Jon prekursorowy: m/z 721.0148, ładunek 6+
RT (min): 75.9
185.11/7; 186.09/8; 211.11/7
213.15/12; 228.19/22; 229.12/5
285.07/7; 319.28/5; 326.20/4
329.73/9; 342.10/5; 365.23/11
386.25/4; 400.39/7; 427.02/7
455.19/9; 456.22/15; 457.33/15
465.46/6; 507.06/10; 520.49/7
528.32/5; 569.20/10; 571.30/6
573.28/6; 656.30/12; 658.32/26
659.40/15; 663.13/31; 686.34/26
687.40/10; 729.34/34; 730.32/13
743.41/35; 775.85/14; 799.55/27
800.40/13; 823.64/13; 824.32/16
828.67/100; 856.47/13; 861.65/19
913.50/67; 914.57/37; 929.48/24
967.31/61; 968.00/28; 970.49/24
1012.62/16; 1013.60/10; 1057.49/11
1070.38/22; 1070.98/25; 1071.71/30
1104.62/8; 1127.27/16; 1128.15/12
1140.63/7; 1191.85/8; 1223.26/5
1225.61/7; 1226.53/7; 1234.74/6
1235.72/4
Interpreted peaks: {"319.28": "y3", "456.22": "y4", "571.30": "y5", "658.32": "y6", "329.73": "y6^2+", "729.34": "y7", "365.23": "y7^2+", "929.48": "y9", "465.46": "y9^2+", "1057.49": "y10", "1223.26": "y23^2+", "1071.71": "y30^3+", "573.28": "b5", "686.34": "b6", "799.55": "b7", "400.39": "b7^2+", "913.50": "b8", "1012.62": "b9", "507.06": "b9^2+", "455.19": "b4-17", "861.65": "y24^3+ or b16-18^2+", "659.40": "y6 iso1", "687.40": "b6 iso1", "730.32": "y7 iso1", "800.40": "b7 iso1", "914.57": "b8 iso1", "1013.60": "b9 iso1"}
Likeliest peptide: DERATLLNVPDLSDSIHSANASERDDISEIQSLASDHSGR [very likely]
Modified residues: none
Formula: C176H286N56O71
Calculated mass: 4320.0490 Da
Precursor mass error: -0.9 ppm
Bond coverage: 14 of 39
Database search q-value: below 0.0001
Protein match: Tight junction protein 1 (Tjp1, P39447)
Organism: Mus musculus
Precursor neutral mass: 4320.045 Da

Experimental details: The sample material stems from Mus musculus. Recorded for this sample: strain: TX1072 female embryonic stem cell line or derived clone; material: embryonic stem cell nuclear extract; extract: anti-FLAG immunoprecipitation, on-bead digest. Enzymatic digestion was performed using trypsin. Instrument: Orbitrap Fusion, HCD. Low-resolution MS/MS; allow 0.5 m/z on fragment masses.